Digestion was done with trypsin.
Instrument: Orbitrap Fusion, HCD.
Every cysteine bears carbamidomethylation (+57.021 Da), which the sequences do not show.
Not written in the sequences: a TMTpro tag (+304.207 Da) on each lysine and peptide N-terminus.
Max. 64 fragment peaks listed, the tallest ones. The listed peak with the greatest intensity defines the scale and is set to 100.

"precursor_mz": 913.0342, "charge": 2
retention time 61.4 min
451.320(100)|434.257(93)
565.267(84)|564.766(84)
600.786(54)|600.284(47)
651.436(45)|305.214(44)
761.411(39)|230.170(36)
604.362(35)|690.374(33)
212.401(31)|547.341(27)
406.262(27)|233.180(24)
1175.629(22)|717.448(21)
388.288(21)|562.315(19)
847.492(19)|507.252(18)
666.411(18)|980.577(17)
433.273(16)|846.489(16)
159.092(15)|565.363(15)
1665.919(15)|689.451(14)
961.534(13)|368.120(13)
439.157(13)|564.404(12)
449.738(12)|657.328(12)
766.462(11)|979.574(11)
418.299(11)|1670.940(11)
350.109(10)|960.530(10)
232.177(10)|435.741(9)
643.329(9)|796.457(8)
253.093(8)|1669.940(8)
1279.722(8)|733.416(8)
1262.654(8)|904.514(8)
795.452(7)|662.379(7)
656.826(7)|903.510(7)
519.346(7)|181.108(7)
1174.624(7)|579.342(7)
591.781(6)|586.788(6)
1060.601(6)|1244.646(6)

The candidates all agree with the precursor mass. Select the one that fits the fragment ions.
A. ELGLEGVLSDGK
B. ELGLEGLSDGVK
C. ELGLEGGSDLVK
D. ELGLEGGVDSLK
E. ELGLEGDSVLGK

D.

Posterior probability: 99%
Fragment annotation: {"305.214": "whole tag", "406.262": "a1", "434.257": "b1", "451.320": "y1", "519.346": "a2", "547.341": "b2", "564.404": "y2", "604.362": "b3", "651.436": "y3", "689.451": "a4", "717.448": "b4", "766.462": "y4", "846.489": "b5", "903.510": "b6", "904.514": "parent-NH3²⁺", "960.530": "b7", "979.574": "y7", "1174.624": "b9"}